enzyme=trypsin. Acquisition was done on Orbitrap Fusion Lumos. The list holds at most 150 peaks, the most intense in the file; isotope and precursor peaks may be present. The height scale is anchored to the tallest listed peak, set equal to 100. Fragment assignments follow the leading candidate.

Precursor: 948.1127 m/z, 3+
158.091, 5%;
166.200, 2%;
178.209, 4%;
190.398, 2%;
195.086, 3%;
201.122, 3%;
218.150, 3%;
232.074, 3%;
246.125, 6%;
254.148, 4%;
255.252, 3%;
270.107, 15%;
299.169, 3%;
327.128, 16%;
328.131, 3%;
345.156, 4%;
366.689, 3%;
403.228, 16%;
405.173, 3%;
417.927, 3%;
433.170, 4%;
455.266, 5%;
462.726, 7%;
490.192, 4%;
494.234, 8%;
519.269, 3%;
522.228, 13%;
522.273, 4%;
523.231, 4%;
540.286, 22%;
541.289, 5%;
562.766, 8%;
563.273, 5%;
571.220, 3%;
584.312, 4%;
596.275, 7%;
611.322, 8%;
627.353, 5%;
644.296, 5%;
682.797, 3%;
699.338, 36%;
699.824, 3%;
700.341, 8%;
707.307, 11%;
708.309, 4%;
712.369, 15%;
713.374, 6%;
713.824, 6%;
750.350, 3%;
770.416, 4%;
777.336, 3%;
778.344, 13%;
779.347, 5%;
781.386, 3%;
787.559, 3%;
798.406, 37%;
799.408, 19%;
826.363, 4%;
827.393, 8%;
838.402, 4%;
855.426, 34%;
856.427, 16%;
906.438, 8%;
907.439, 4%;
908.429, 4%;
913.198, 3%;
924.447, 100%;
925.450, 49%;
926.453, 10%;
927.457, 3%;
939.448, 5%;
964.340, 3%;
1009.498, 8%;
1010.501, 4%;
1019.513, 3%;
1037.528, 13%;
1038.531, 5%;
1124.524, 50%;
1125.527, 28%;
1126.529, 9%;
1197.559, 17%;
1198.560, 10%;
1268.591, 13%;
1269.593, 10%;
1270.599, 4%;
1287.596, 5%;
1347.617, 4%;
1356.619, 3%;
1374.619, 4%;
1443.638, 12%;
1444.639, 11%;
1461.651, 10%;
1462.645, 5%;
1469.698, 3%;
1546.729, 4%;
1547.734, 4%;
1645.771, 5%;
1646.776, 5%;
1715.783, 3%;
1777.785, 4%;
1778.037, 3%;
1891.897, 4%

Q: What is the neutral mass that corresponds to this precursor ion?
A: Multiplying (m/z − 1.00728) by 3 gives a neutral mass of 2841.316 Da.

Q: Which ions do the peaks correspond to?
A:
218.150,y2
403.228,y4
540.286,y5
611.322,y6
712.369,y7
827.393,y8
924.447,y9
462.726,y9^2+
1037.528,y10
519.269,y10^2+
1197.559,y11
1268.591,y12
299.169,b3
455.266,b4
584.312,b5
699.338,b6
798.406,b7
855.426,b8
1009.498,b10
1124.524,b11
562.766,b11^2+
1287.596,b12
644.296,b12^2+
1374.619,b13
1461.651,b14
1645.771,b16
201.122,y2-NH3
906.438,y9-H2O
1019.513,y10-H2O
781.386,b7-NH3
838.402,b8-NH3
1356.619,b13-H2O
1443.638,b14-H2O
158.091,a2
195.086,internal-HG
232.074,internal-AC[Carbamidomethyl]
254.148,internal-VGP
270.107,internal-PGD
327.128,internal-GPGD
345.156,internal-LAC[Carbamidomethyl]
433.170,internal-PGDY
522.228,internal-PDTAH
328.131,internal-GPGD isotope
523.231,internal-PDTAH isotope
541.289,y5 isotope
563.273,b11^2+ isotope
700.341,b6 isotope
713.374,y7 isotope
799.408,b7 isotope
856.427,b8 isotope
907.439,y9-H2O isotope
925.450,y9 isotope
926.453,y9 2nd isotope
927.457,y9 3rd isotope
1010.501,b10 isotope
1038.531,y10 isotope
1125.527,b11 isotope
1126.529,b11 2nd isotope
1198.560,y11 isotope
1269.593,y12 isotope
1270.599,y12 2nd isotope
1444.639,b14-H2O isotope
1462.645,b14 isotope
1646.776,b16 isotope

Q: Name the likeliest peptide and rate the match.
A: NAIREDVGPGDYSSLAC[Carbamidomethyl]IPDTAHGQAK [confident]

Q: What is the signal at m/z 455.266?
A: mz=455.266; ion=b4; description=the first 4 residues (NAIR), charge 1+

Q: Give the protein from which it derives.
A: Probable nicotinate-nucleotide pyrophosphorylase [carboxylating] (Fjoh_3488, A5FE64), residues 17 to 43.

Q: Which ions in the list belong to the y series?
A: y2, y4, y5, y6, y7, y8, y9, y10, y11 and y12.